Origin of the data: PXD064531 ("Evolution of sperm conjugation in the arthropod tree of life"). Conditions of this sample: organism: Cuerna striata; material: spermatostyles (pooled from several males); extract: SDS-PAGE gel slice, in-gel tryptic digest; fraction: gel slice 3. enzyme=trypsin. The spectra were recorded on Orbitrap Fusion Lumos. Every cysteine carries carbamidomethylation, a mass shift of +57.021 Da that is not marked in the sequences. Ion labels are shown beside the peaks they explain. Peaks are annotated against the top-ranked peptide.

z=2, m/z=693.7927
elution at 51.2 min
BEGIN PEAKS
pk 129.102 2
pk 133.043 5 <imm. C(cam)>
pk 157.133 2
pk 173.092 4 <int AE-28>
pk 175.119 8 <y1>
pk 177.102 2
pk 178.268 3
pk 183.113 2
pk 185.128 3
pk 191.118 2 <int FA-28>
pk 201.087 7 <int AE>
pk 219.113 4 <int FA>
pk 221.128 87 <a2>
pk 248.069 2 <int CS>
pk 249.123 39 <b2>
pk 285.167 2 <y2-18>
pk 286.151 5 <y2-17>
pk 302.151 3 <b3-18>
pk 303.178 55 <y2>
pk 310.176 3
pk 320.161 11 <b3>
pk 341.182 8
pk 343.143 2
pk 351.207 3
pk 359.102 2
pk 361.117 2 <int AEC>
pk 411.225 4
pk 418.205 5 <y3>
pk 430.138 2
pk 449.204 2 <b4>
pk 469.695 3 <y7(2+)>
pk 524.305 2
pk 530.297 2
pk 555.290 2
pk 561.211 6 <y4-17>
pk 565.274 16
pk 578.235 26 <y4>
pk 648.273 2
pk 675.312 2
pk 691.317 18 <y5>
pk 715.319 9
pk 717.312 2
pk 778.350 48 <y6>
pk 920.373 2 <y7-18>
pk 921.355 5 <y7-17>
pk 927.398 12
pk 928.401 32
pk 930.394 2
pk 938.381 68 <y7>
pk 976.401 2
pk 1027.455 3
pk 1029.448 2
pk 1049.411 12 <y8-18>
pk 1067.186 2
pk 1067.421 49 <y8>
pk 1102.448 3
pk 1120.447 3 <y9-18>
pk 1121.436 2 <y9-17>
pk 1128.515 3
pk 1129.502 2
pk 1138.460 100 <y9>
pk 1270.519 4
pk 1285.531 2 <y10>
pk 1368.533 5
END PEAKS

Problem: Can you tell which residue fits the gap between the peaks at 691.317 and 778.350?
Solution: The observed gap, 87.033, agrees with the residue mass of serine (S), 87.032.

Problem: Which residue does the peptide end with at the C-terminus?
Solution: Arginine, symbol R.

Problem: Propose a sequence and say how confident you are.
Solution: TFAECSICDQR
Assignment confidence: confident, 99%

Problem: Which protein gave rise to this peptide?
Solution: N-acetyltransferase domain-containing protein (g.21942, A0A1B6FGQ4, Cuerna arida), residues 110 to 120.

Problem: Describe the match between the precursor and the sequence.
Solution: Calculation gives m/z 693.7925, hence an error of +0.3 ppm.

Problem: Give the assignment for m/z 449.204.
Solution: Ion b4 is the peak at m/z 449.204: the first 4 residues (TFAE), charge 1+.